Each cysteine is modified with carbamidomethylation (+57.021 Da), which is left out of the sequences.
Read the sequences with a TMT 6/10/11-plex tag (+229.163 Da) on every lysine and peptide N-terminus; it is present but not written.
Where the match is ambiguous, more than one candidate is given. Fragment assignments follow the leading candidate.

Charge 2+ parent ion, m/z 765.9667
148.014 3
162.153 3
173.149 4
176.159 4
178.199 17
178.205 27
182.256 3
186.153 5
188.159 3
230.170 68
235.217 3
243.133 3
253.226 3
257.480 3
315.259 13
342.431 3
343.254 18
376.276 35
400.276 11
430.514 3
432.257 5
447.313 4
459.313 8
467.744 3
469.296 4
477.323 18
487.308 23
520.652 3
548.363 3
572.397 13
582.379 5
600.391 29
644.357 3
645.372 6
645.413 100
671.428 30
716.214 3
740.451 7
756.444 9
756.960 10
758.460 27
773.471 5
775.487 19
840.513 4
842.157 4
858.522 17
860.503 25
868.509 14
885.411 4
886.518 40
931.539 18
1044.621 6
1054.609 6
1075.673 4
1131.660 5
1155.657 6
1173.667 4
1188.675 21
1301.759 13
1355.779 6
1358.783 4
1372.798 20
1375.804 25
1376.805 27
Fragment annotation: 376.276 [y1]; 477.323 [y2]; 548.363 [y3]; 645.413 [y4]; 773.471 [y5]; 860.503 [y6]; 931.539 [y7]; 1044.621 [y8]; 1131.660 [y9]; 1188.675 [y10]; 343.254 [b1]; 400.276 [b2]; 487.308 [b3]; 600.391 [b4]; 671.428 [b5]; 758.460 [b6]; 886.518 [b7]; 1054.609 [b9]; 1155.657 [b10]; 756.444 [y5-17]; 469.296 [b3-18]; 582.379 [b4-18]; 740.451 [b6-18]; 868.509 [b7-18]; 315.259 [a1]; 459.313 [a3]; 572.397 [a4]; 858.522 [a7]; 756.960 [parent-18(2+)]; 230.170 [tag ion]
Leading candidate: LGSLASQPATK, probability 99%
Mods: only the fixed ones
Chemical formula: C62[13C]8H121N15[15N]2O20
Calculated mass: 1529.9183 Da
Precursor error: +0.4 ppm
Matched intensity: 71%
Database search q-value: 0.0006
From protein: Acetyl-CoA acetyltransferase, mitochondrial (Acat1, Q8QZT1)
Position in protein: 53-63
Neutral mass: 1529.919 Da
Residues whose order the peaks leave open: none

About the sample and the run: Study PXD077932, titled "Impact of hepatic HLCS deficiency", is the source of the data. Sampled organism(s): Mus musculus. Sample conditions: run type: fraction series; material: liver; genotype: Hlcs floxed; time: 24 h fasted; tmt mix: eGFP-injected control and iCre-injected Hlcs liver knockout; fraction: 11. The peptides result from digestion with trypsin. MS2 spectra: HCD, acquired on Orbitrap Fusion Lumos.